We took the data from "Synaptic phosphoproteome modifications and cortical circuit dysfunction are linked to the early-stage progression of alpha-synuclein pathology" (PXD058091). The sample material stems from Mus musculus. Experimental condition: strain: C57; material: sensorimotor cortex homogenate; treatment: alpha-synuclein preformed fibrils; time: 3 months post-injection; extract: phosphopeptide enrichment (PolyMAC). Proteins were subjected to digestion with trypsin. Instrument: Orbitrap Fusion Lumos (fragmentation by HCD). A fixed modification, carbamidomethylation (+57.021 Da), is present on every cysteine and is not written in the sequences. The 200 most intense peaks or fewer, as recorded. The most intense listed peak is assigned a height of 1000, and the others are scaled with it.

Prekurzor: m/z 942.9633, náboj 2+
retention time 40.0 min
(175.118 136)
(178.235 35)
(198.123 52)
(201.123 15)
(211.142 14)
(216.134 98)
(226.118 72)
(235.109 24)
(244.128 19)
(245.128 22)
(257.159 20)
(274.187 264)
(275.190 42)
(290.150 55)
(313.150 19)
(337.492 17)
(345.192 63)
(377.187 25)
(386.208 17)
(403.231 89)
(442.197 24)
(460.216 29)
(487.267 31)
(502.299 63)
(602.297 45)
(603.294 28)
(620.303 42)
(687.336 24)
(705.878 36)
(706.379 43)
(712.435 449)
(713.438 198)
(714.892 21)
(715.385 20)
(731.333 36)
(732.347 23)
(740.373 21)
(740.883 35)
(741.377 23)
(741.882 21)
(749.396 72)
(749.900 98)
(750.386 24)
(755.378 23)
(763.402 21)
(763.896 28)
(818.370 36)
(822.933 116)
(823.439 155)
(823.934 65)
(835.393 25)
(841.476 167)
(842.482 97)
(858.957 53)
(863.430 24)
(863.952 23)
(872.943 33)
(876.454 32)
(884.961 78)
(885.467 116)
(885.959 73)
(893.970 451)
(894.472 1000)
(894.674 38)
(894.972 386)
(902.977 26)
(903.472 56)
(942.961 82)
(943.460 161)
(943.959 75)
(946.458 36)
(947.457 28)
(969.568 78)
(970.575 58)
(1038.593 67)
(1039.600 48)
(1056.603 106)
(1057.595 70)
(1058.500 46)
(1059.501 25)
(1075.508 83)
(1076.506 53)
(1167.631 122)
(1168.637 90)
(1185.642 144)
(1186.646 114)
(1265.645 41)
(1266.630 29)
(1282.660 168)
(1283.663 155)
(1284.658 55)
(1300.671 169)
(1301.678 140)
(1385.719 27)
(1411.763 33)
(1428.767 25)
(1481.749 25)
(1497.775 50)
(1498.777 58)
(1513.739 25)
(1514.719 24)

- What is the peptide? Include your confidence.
  1) AAFS(ph)KDESKEPIVEVR - almost certain

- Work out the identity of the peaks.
  175.118  y1
274.187  y2
403.231  y3
502.299  y4
712.435  y6
841.476  y7
969.568  y8
1056.603  y9
1185.642  y10
1300.671  y11
1428.767  y12
714.892  y12++
290.150  b3
257.159  y2-NH3
386.208  y3-NH3
1038.593  y9-H2O
1167.631  y10-H2O
1282.660  y11-H2O
705.878  y12-H2O++
706.379  y12-NH3++
1497.775  y13-H3PO4
749.396  y13-H3PO4++
822.933  y14-H3PO4++
487.267  b5-H3PO4
602.297  b6-H3PO4
731.333  b7-H3PO4
818.370  b8-H3PO4
946.458  b9-H3PO4
1075.508  b10-H3PO4
1513.739  b14-H3PO4
893.970  p-H3PO4++
942.961  p++
198.123  int SK-H2O
211.142  int PI
216.134  int SK
244.128  int KD
275.190  y2 iso1
713.438  y6 iso1
749.900  y13-H3PO4++ iso1
823.439  y14-H3PO4++ iso1
823.934  y14-H3PO4++ iso2
842.482  y7 iso1
943.460  p++ iso1
943.959  p++ iso2
947.457  b9-H3PO4 iso1
970.575  y8 iso1
1039.600  y9-H2O iso1
1076.506  b10-H3PO4 iso1
1168.637  y10-H2O iso1
1186.646  y10 iso1
1283.663  y11-H2O iso1
1284.658  y11-H2O iso2
1301.678  y11 iso1
1498.777  y13-H3PO4 iso1